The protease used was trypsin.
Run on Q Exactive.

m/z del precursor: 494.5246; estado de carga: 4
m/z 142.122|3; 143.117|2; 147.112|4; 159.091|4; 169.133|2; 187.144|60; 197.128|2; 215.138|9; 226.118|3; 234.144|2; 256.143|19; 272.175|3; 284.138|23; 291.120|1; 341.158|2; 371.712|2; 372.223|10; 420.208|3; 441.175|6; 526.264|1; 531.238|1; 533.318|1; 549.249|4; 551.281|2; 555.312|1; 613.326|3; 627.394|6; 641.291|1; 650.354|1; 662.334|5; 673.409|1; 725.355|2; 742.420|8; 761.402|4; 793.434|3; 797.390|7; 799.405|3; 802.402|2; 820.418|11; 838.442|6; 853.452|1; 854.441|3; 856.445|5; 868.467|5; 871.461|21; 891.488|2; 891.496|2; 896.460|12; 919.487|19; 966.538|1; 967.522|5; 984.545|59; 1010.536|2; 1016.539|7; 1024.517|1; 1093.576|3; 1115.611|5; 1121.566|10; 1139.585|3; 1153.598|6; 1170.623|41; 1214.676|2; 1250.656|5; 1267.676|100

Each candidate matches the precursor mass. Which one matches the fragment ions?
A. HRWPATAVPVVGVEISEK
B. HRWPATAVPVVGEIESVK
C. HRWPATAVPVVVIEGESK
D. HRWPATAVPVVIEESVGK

The peptide is HRWPATAVPVVVIEGESK (C). b and y ions matched in the spectrum: 7 for A, 7 for B, 11 for C and 8 for D.

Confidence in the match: very strong
Fragment annotation:
y1 147.112
Imm-W 159.091
y2 234.144
y4 420.208
y5-H2O 531.238
y5 549.249
y6 662.334
y7 761.402
b7-H2O 802.402
b7 820.418
a8 891.496
b8 919.487
b9 1016.539
b10 1115.611
b11 1214.676